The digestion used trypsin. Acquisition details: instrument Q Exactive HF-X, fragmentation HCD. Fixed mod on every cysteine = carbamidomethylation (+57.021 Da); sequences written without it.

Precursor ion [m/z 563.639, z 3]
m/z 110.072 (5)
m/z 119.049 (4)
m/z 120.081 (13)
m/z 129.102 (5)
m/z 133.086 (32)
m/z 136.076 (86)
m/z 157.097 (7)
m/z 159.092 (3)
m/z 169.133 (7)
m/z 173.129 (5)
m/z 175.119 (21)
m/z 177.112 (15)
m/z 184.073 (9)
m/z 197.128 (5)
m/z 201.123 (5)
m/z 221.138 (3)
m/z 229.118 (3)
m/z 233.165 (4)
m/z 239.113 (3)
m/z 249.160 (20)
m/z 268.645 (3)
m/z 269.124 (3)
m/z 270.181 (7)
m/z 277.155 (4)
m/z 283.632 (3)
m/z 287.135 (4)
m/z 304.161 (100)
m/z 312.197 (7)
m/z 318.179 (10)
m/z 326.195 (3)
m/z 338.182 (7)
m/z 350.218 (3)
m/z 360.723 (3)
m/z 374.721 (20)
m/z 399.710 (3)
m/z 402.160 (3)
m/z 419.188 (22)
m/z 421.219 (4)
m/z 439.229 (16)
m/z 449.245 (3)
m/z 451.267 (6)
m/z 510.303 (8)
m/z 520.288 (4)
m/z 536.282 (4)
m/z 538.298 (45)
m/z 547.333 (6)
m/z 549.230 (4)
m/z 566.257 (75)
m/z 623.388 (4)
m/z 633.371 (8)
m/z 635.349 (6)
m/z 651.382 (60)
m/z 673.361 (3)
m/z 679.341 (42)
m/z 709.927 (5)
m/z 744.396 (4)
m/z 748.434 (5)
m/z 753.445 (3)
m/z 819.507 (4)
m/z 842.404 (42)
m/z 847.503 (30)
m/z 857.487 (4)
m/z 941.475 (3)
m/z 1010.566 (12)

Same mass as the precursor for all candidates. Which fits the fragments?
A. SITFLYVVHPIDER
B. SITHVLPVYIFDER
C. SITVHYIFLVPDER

The answer is B.

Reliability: very high
Fragment ions:
110.072 → imm. H
120.081 → imm. F
136.076 → imm. Y
169.133 → int. PV-CO
173.129 → a2
175.119 → y1
197.128 → int. PV
201.123 → b2
239.113 → int. TH
249.160 → int. YI-CO
277.155 → int. YI
283.632 → y4 2+
287.135 → y2-NH3
304.161 → y2
326.195 → b6 2+
338.182 → int. THV
350.218 → int. HVL
374.721 → b7 2+
402.160 → y3-NH3
419.188 → y3
421.219 → b4-H2O
439.229 → b4
451.267 → int. ITHV
510.303 → a5
520.288 → b5-H2O
538.298 → b5
549.230 → y4-NH3
566.257 → y4
623.388 → a6
633.371 → b6-H2O
651.382 → b6
679.341 → y5
748.434 → b7
819.507 → a8
842.404 → y6
847.503 → b8
941.475 → y7
1010.566 → b9